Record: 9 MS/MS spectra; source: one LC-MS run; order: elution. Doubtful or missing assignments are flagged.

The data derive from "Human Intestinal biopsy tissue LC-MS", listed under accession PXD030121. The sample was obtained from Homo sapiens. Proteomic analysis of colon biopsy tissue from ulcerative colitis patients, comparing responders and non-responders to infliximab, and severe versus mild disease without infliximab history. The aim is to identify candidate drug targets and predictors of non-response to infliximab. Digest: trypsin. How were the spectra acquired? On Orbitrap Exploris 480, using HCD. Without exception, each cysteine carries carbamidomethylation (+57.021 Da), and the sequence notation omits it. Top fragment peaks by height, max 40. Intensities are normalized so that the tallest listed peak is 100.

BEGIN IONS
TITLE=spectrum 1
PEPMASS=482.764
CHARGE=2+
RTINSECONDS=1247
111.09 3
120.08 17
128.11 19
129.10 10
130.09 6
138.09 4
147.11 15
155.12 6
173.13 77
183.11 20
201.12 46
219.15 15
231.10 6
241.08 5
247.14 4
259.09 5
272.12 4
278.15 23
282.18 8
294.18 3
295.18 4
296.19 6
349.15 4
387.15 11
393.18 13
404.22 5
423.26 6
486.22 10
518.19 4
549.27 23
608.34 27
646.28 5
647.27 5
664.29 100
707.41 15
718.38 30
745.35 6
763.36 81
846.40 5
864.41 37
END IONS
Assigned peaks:
y4	404.22
y7 +SNL	718.38
b2 +FV	247.14
a2	219.15
imm(F)	120.08
Proposed sequence: FVSNLATGR, very weak, 30%; else none of these, moderate, 70%

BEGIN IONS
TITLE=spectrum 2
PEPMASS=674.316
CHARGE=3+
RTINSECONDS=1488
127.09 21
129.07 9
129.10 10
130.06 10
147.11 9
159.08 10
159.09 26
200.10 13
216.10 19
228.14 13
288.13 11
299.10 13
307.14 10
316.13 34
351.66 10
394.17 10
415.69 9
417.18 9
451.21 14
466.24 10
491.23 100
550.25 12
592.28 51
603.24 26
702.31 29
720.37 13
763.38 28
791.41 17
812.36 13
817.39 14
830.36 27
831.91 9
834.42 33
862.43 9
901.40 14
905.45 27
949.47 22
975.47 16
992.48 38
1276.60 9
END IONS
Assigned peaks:
y1 +K	147.11
y2 +C	307.14
y3 +S	394.17
y4 +P	491.23
y5 +T	592.28
y6 +K(carb)	763.38
y7 +A	834.42
y8 +A	905.45
y9 +S	992.48
b2 +WE	316.13
b3 +T	417.18
b5 +GE	603.24
b6 +V	702.31
b7 +Q	830.36
b8 +A	901.40
y1-H2O	129.10
y5-NH3++	288.13
y7-NH3	817.39
b7-H2O	812.36
int. TG	159.08
int. QA	200.10
int. VQ	228.14
imm(W)	159.09
Proposed sequence: WETGEVQAQSAAK(carb)TPSCK, strong, 90%
Backbone bonds with an ion: 15 of 17

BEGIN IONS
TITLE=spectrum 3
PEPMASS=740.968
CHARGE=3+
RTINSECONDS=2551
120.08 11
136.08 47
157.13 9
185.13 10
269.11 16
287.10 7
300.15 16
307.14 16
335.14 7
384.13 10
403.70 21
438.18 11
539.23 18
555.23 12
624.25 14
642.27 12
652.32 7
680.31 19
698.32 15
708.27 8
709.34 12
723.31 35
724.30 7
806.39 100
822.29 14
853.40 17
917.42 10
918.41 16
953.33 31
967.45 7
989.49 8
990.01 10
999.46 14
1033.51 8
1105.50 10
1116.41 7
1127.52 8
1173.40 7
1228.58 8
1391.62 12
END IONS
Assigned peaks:
y2 +CK	307.14
y3 +M	438.18
y4 +T	539.23
y5 +L	652.32
y6 +G	709.34
y7 +P	806.39
y7++	403.70
y10 +GNQ	1105.50
b2 +MH	269.11
b7	822.29
b8 +M	953.33
b9 +Y	1116.41
b10 +G	1173.40
b12++ +NQ	708.27
y8-NH3	917.42
int. YGN	335.14
imm(F)	120.08
imm(Y)	136.08
Proposed sequence: MHSM(ox)N(deam)GFMYGNQPGLTMCK, strong, 90%
Backbone bonds with an ion: 11 of 18

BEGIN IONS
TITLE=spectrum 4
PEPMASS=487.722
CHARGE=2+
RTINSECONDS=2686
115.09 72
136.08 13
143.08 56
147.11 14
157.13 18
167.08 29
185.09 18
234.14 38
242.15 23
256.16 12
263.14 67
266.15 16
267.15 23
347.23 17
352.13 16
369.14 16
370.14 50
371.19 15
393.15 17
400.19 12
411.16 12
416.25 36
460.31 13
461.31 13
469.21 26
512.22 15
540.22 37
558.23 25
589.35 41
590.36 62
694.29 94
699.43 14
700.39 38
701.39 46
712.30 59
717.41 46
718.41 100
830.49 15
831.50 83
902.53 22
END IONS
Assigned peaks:
y2 +PF	263.14
b4	411.16
b5 +F	558.23
b7 +PG	712.30
b4-H2O	393.15
b5-H2O	540.22
b7-H2O	694.29
Proposed sequence: EGSHFPGPF, moderate, 75%; else none of these, very weak, 25%

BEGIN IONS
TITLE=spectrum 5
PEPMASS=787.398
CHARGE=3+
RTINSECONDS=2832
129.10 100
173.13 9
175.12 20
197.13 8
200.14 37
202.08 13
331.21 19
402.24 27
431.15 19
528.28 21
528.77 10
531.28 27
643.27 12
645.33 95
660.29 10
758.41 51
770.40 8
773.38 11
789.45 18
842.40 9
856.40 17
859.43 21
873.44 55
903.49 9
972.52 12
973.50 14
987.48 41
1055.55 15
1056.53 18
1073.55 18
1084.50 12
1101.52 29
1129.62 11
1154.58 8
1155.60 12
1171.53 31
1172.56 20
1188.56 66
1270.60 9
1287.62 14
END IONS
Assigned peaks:
y1 +R	175.12
y3 +GV	331.21
y4 +A	402.24
y5 +E	531.28
y6 +N	645.33
y7 +I	758.41
y8 +D	873.44
y9 +N	987.48
y10 +N	1101.52
y11 +S	1188.56
y12 +V	1287.62
b2 +AK	200.14
b7	859.43
b8 +L	972.52
b9 +T	1073.55
y8-NH3	856.40
y10-NH3	1084.50
y11-NH3	1171.53
y12-NH3	1270.60
b7-NH3	842.40
b9-H2O	1055.55
b9-NH3	1056.53
b9-H2O++	528.28
b9-NH3++	528.77
b10-NH3	1155.60
int. SN	202.08
int. SNND	431.15
int. PDFK(carb)EL	773.38
Proposed sequence: AKPDFK(carb)ELTVSNNDINEAGVR, strong, 85%; else none of these, very weak, 15%
Backbone bonds with an ion: 14 of 20

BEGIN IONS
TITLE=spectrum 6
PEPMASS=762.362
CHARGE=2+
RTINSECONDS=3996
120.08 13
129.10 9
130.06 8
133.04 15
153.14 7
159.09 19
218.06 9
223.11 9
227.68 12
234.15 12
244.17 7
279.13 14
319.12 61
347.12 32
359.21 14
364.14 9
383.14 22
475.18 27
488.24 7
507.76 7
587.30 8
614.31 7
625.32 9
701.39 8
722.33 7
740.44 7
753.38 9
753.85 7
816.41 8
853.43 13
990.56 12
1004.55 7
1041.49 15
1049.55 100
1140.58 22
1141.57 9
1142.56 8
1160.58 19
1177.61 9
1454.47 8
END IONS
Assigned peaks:
y2 +SK	234.15
y5 +YID	625.32
y7 +ID	853.43
y9 +PV	1049.55
y10 +Q	1177.61
b2 +CW	347.12
b3 +Q	475.18
y1-H2O	129.10
y6-H2O	722.33
y10-NH3	1160.58
a1	133.04
a2	319.12
precursor-NH3++	753.85
int. PVIDYI	701.39
imm(W)	159.09
Proposed sequence: CWQPVIDYIDSK, strong, 90%
Backbone bonds with an ion: 5 of 11 | Cleavage: one end was not made by the enzyme

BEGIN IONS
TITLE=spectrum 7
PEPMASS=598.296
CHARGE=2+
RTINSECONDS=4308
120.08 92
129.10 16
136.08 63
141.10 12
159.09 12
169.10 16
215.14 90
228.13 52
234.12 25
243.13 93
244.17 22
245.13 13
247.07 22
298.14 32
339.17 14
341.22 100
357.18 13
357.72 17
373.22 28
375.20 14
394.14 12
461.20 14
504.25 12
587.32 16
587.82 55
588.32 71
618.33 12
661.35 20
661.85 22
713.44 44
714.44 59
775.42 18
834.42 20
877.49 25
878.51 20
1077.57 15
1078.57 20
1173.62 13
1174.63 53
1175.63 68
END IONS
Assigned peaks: none made
Proposed sequence: no reliable match

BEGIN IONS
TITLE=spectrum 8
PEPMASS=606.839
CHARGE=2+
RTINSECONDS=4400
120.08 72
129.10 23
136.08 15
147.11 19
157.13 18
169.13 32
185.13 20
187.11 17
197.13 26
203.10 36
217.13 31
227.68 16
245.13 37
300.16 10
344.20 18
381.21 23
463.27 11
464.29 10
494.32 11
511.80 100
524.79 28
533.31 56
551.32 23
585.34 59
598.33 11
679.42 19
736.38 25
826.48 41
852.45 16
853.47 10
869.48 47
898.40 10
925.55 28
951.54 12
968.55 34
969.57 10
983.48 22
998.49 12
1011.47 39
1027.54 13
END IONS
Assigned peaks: none made
Proposed sequence: not identified

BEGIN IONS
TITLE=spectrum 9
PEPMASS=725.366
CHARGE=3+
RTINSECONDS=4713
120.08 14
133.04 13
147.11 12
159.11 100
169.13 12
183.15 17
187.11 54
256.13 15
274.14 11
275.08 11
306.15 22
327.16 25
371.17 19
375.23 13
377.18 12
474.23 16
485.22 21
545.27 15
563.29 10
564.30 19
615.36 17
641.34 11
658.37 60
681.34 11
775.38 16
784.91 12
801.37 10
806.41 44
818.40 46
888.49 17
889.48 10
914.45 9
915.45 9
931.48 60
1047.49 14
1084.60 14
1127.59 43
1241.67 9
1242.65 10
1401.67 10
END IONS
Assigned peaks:
y1 +K	147.11
y3 +GK(carb)	375.23
y5 +PW	658.37
y6 +C	818.40
y7 +L	931.48
y9 +PV	1127.59
y9++	564.30
y11 +CN	1401.67
y13++ +PI	806.41
y15++ +FA	915.45
b2 +SV	187.11
b3 +S	274.14
b6 +AFA	563.29
b10	1047.49
y5-NH3	641.34
y6-NH3	801.37
y7-NH3	914.45
b3-H2O	256.13
b4-H2O	327.16
b5-H2O	474.23
b6-H2O	545.27
a2	159.11
int. CN	275.08
int. SAF	306.15
int. PIC	371.17
int. SAFA	377.18
int. PICN	485.22
int. PICNPV	681.34
imm(F)	120.08
imm(C(cam))	133.04
Proposed sequence: SVSAFAPICNPVLCPWGK(carb)K, strong, 90%
Backbone bonds with an ion: 11 of 18